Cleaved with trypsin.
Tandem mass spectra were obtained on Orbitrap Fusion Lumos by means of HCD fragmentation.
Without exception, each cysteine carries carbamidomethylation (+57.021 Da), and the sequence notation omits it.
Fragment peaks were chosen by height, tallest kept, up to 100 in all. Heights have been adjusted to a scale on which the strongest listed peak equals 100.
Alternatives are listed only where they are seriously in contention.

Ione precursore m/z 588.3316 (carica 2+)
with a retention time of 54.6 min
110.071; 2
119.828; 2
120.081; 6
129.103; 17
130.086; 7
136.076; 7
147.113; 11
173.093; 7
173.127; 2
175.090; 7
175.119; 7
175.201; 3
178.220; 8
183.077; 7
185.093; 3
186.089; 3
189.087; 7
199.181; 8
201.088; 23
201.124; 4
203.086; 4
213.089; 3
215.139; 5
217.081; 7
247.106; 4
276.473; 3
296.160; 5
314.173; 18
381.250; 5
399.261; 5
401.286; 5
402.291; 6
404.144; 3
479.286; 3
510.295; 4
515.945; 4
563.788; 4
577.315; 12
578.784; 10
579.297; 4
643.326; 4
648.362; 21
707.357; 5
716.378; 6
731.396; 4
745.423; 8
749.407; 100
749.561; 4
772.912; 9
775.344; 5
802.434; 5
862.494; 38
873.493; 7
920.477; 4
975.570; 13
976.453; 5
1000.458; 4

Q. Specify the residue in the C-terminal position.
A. Lysine, written K.

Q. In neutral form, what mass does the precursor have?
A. 1174.649 Da, which is the difference m/z − 1.00728 multiplied by 2.

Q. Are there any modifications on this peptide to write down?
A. Modifications to report: none.

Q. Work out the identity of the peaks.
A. {"y1 +K": 147.11, "y5": 577.32, "y6 +A": 648.36, "y7 +T": 749.41, "y8 +I": 862.49, "y9 +L": 975.57, "b2 +EA": 201.09, "b3 +L": 314.17, "y1-18": 129.10, "y1-17": 130.09, "y7-18": 731.40, "y9-18^2": 479.29, "b2-18": 183.08, "b3-18": 296.16, "b5-18": 510.30, "a2": 173.09, "int SE-28": 189.09, "int IT": 215.14, "int SE": 217.08, "int ALIT": 399.26}

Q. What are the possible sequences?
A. EALITASETLK
Estimated confidence: 0.99

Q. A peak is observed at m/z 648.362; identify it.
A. m/z 648.362 is y6: the last 6 residues (ASETLK), charge 1+.

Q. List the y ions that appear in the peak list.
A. y1, y5, y6, y7, y8 and y9.

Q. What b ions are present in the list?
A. b2 and b3.